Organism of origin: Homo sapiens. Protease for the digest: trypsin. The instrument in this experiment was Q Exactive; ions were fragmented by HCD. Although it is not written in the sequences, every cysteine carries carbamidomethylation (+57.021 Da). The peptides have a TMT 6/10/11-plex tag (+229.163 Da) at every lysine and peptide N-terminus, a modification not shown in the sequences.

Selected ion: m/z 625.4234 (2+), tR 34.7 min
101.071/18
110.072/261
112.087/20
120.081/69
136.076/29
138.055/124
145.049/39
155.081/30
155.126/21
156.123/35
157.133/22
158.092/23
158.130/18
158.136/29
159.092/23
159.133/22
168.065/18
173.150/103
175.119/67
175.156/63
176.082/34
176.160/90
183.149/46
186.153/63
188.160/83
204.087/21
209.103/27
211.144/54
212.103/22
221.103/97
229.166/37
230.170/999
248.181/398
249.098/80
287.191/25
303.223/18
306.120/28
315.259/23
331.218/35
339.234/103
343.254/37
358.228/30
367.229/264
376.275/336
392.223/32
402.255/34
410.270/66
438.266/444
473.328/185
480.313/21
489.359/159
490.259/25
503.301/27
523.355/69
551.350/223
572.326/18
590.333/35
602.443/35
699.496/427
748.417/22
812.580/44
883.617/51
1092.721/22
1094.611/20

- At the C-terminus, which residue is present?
  Lysine [K].

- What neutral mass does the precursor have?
  Neutral mass: 1248.832 Da; formula: (m/z − 1.00728) × 2.

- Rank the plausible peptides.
  HAIPIIK
Confidence in the match: firm

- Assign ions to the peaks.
  110.07: imm H
183.15: IP-CO internal
211.14: IP internal
230.17: tag ion
339.23: a1
367.23: b1
376.28: y1
410.27: a2
438.27: b2
489.36: y2
523.36: a3
551.35: b3
602.44: y3
699.50: y4
812.58: y5
883.62: y6